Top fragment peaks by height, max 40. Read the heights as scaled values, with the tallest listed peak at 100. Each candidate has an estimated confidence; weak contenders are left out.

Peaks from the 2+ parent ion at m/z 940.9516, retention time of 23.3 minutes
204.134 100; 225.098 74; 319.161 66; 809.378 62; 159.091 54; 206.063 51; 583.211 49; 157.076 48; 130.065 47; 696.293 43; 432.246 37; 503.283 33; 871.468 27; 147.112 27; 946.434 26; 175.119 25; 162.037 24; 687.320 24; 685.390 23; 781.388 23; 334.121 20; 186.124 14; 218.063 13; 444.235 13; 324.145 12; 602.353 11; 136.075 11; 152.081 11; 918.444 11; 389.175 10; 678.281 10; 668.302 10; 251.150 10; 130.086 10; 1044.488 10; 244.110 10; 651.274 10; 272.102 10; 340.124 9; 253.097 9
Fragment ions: 147.112 is y1 +K | 204.134 is y2 +G | 319.161 is y3 +D | 432.246 is y4 +L | 503.283 is y5 +A | 602.353 is y6 +V | 225.098 is b2 +HS | 340.124 is b3 +D | 583.211 is b5 +NE | 696.293 is b6 +L | 809.378 is b7 +L | 946.434 is b8 +H | 130.086 is y1-NH3 | 186.124 is y2-H2O | 685.390 is y7-CH4SO | 871.468 is y8-CH4SO | 918.444 is y8-NH3 | 678.281 is b6-H2O | 668.302 is a6 | 781.388 is a7 | 251.150 is int(LH) | 324.145 is int(HW) | 334.121 is int(WM(+15.99)) | 159.091 is imm. W
Possible sequences:
1) HSDNELLHWM(+15.99)VALDGK 0.95
Mods: oxidation on M10
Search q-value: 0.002
Precursor neutral mass: 1879.889 Da
Residues the ladder does not order: H1-S2, N4-E5, W9-M10

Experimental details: Digested with trypsin. Fragmentation | HCD.